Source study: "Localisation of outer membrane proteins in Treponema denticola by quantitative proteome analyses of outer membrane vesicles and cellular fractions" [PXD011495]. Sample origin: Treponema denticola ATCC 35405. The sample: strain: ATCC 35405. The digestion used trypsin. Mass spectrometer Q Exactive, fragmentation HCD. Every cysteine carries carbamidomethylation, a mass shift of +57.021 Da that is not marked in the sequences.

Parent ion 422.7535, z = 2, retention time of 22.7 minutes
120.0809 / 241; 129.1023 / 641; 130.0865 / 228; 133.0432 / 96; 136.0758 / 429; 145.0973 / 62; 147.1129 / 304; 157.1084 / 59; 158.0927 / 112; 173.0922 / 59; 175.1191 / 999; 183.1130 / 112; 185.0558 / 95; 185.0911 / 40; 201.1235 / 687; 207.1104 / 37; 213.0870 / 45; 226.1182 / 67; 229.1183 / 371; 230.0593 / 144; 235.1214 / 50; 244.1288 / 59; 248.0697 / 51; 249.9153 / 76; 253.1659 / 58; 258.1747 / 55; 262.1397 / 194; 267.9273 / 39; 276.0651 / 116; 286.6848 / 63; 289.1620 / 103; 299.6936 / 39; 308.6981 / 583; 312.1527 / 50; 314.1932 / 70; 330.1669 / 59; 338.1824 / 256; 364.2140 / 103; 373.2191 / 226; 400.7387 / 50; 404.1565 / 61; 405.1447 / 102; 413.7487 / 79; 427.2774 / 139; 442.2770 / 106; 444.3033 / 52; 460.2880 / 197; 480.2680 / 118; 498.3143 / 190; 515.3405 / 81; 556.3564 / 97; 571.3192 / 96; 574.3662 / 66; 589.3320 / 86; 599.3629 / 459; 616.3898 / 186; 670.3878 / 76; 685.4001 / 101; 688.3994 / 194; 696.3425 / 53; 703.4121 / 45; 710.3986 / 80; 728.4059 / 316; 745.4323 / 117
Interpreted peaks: 175.1191 [y1 +R], 444.3033 [y3 +LR], 515.3405 [y4 +A], 258.1747 [y4²⁺], 616.3898 [y5 +T], 308.6981 [y5²⁺], 745.4323 [y6 +E], 373.2191 [y6²⁺], 229.1183 [b2 +VE], 330.1669 [b3 +T], 670.3878 [b6 +ALR], 157.1084 [y1-H2O], 158.0927 [y1-NH3], 314.1932 [y2-NH3], 427.2774 [y3-NH3], 498.3143 [y4-NH3], 599.3629 [y5-NH3], 299.6936 [y5-H2O²⁺], 728.4059 [y6-NH3], 364.2140 [y6-H2O²⁺], 312.1527 [b3-H2O], 201.1235 [a2], 413.7487 [precursor-H2O²⁺], 145.0973 [internal TA-CO], 173.0922 [internal TA], 442.2770 [internal TALR]
Best candidate: VETALRR (confidence 0.98)
Elemental formula: C35H65N13O11
Error: -0.2 ppm
Bond coverage: 5 of 6
Species: Treponema denticola
Precursor neutral mass: 843.492 Da
Residues whose order the peaks leave open: L5-R6